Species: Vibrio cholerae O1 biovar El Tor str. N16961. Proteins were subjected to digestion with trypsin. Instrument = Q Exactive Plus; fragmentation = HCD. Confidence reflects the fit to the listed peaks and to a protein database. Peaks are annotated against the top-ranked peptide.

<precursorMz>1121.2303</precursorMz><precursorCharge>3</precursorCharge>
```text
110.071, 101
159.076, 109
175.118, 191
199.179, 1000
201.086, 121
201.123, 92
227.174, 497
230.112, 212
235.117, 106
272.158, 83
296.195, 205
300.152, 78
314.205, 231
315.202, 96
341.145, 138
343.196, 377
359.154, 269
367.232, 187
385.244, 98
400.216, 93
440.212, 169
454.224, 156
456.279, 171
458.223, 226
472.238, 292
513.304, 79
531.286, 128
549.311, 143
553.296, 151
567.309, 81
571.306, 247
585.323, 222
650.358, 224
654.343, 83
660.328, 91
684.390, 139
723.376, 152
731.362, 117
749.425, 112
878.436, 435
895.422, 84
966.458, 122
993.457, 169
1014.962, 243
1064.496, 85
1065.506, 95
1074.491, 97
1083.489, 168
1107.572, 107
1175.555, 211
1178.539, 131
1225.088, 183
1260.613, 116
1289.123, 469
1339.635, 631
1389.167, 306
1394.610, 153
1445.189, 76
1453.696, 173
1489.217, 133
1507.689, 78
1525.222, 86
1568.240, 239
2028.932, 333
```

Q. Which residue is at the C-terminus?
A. Residue: arginine (R).

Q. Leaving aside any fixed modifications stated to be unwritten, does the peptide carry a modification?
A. No modifications to list.

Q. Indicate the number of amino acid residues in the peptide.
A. 32 residues long.

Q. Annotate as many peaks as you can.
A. y1 +R = 175.118 | y4 +QVE = 531.286 | y5 +E = 660.328 | y6 +A = 731.362 | y7 +F = 878.436 | y8 +D = 993.457 | y9 +A = 1064.496 | y10 +N = 1178.539 | y12 +SE = 1394.610 | y13 +L = 1507.689 | y18 = 2028.932 | y18++ = 1014.962 | y19++ +H = 1083.489 | y21++ +AI = 1175.555 | y22++ +V = 1225.088 | y23++ +A = 1260.613 | y24++ +G = 1289.123 | y25++ +T = 1339.635 | y26++ +V = 1389.167 | y27++ +E = 1453.696 | y28++ +A = 1489.217 | y30++ +SA = 1568.240 | b2 +II = 227.174 | b3 +S = 314.205 | b4 +A = 385.244 | b5 +A = 456.279 | b6 +E = 585.323 | b7 +V = 684.390 | y19-H2O++ = 1074.491 | y27-NH3++ = 1445.189 | b3-H2O = 296.195 | b4-H2O = 367.232 | b6-H2O = 567.309 | a2 = 199.179 | internal SA = 159.076 | internal AE = 201.086 | internal IS = 201.123 | internal SAA = 230.112 | internal HP = 235.117 | internal ISA = 272.158 | internal AEV = 300.152 | internal ISAA = 343.196 | internal SAAE = 359.154 | imm(H) = 110.071 | y9 M+1 = 1065.506

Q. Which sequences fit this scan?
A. IISAAEVTGAVAIHPGYGFLSENADFAEQVER (99%)

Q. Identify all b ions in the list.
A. b2, b3, b4, b5, b6 and b7.

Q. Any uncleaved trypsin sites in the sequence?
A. None were missed.

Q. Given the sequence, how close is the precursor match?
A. Theoretical m/z 1121.2282; mass error +1.9 ppm.

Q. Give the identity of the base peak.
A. That peak, m/z 199.179, is a2: the first 2 residues (II), charge 1+, minus CO.